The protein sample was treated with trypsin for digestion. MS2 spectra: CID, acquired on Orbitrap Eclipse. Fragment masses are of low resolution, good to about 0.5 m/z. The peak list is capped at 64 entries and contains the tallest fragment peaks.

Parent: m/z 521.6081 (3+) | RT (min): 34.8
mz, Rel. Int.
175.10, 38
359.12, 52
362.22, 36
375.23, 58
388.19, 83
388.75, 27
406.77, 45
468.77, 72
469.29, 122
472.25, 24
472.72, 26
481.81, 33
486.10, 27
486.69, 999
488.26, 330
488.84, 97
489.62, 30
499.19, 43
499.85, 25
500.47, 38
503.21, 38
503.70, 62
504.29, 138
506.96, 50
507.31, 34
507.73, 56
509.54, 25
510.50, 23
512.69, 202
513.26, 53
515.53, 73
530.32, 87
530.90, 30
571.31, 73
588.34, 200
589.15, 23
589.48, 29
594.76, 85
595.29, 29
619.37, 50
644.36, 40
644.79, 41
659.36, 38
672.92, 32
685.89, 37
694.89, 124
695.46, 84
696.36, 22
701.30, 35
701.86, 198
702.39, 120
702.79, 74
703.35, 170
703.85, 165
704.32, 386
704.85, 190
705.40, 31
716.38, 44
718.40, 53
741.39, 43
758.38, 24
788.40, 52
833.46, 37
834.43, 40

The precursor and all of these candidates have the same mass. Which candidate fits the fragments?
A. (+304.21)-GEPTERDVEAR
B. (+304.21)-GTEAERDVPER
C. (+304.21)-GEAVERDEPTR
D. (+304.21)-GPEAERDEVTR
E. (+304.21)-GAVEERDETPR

(+304.21)-GPEAERDEVTR, labeled D. b and y ions that find a matching peak: 9 for A, 5 for B, 5 for C, 15 for D and 4 for E.

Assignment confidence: 99%
Labelled peaks:
175.10  y1
375.23  y3
504.29  y4
619.37  y5
388.19  y6++
488.26  y8++
362.22  b1
588.34  b3
659.36  b4
788.40  b5
530.32  b7++
594.76  b8++
694.89  b10++
589.15  b3 M+1